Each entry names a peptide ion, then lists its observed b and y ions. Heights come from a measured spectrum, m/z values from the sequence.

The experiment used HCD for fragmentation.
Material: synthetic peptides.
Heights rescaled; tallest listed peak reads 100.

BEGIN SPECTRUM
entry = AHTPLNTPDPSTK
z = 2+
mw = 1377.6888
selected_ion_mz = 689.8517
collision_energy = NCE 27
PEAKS
147.113;4 = y1
209.103;69 = b2
248.160;5 = y2
310.151;83 = b3
432.245;67 = y4
535.280;2 = y10^2+
585.804;8 = y11^2+
634.331;2 = b6
644.325;10 = y6
654.333;5 = y12^2+
735.378;4 = b7
745.373;6 = y7
859.416;6 = y8
947.458;24 = b9
972.500;2 = y9
1069.552;100 = y10
1170.600;39 = y11
END SPECTRUM

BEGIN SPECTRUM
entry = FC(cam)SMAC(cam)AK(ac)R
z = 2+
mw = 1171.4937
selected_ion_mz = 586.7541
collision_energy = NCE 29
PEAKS
175.119;6 = y1
308.106;22 = b2
345.224;3 = y2
389.689;1 = y6^2+
395.138;9 = b3
416.262;8 = y3
513.220;7 = y8^2+
576.292;22 = y4
647.329;34 = y5
778.370;21 = y6
865.402;100 = y7
1025.432;8 = y8
END SPECTRUM

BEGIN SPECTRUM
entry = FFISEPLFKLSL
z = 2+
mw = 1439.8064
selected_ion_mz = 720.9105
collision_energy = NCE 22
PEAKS
132.102;7 = y1
219.134;23 = y2
295.144;68 = b2
332.218;5 = y3
408.228;23 = b3
460.313;13 = y4
473.784;2 = y8^2+
495.260;10 = b4
555.305;4 = b9^2+
573.842;16 = y10^2+
607.381;7 = y5
611.847;10 = b10^2+
624.303;23 = b5
647.376;4 = y11^2+
655.363;29 = b11^2+
817.518;100 = y7
834.440;4 = b7
946.561;12 = y8
981.508;6 = b8
1033.593;46 = y9
1109.603;7 = b9
1146.677;28 = y10
1222.687;15 = b10
1309.719;5 = b11
END SPECTRUM